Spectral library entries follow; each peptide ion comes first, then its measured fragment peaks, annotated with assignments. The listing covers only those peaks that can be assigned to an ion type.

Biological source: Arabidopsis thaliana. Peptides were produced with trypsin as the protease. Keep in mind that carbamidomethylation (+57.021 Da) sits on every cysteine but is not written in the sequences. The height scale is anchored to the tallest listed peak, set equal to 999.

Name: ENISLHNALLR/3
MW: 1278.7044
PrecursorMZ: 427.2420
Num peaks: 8
175.118 204 y1
226.081 233 b2-18
288.202 256 y2
362.215 999 y6(2+)
418.759 307 y7(2+)
462.275 355 y8(2+)
586.365 691 y5
723.422 327 y6
Match probability: 0.99

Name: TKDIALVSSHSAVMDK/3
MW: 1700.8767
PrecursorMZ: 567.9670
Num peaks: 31
147.113 234 y1
185.129 250 internal IA
201.123 296 internal DI-28
212.140 133 b2-18
229.119 299 internal DI
230.150 414 b2
262.140 245 y2
300.156 574 internal DIA
345.178 294 b3
393.181 191 y3
394.191 172 y7(2+)
413.240 232 internal DIAL
481.226 222 y9(2+)
530.759 244 y10(2+)
534.286 149 y15(3+)
534.618 166 y15(3+) M+1
561.965 174 precursor-18(3+)
563.284 114 y5
587.300 349 y11(2+)
622.819 460 y12(2+)
642.382 140 b6
650.320 328 y6
679.360 275 y13(2+)
728.362 100 y14-17(2+)
736.873 999 y14(2+)
787.377 207 y7
874.405 180 y8
961.438 814 y9
1060.503 418 y10
1173.581 145 y11
1244.617 107 y12
Match probability: 0.99

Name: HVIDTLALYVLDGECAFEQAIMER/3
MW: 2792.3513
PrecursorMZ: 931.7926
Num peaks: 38
175.118 266 y1
209.139 64 a2
237.133 127 b2
263.139 58 internal YV
302.098 55 internal DGE
304.161 185 y2
350.218 69 b3
375.710 141 b7(2+)
432.252 216 b8(2+)
435.201 598 y3
465.245 59 b4
491.250 55 internal YVLD
513.784 217 b9(2+)
548.284 319 y4
563.318 109 b10(2+)
566.294 91 b5
619.323 268 y5
661.366 86 b6-18
679.376 190 b6
732.401 62 b7-18
747.381 318 y6
750.414 801 b7
835.503 74 a8
845.485 72 b8-18
863.497 999 b8
876.423 360 y7
998.569 57 a9
1023.492 482 y8
1026.560 594 b9
1094.529 366 y9
1125.628 287 b10
1238.715 67 b11
1254.561 406 y10
1353.737 55 b12
1383.601 96 y11
1440.625 311 y12
1555.648 318 y13
1668.729 165 y14
Match probability: 0.99